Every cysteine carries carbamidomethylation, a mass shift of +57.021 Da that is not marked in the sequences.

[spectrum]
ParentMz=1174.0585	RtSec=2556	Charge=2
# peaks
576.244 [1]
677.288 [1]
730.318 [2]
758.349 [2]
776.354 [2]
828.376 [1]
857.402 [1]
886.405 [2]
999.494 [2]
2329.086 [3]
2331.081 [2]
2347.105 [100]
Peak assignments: 576.24: b5; 677.29: b6; 730.32: y6; 758.35: b7-H2O; 776.35: b7; 857.40: b8-H2O; 886.41: y8; 999.49: y9; 2347.11: precursor
Peptide call: NFAQDTVVCAEILGVEADMHK
Reliability: probable
Error: +1.7 ppm | Explained intensity: 95% | Bond coverage: 6 of 20 | Protein match: Deoxyhypusine synthase-like protein (CC_0359, Q9AB72) | Precursor neutral mass: 2346.102 Da

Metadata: Species sampled: Caulobacter vibrioides NA1000. Experimental condition: strain: NA1000; material: whole cells. Enzyme: trypsin. Which instrument? timsTOF Pro.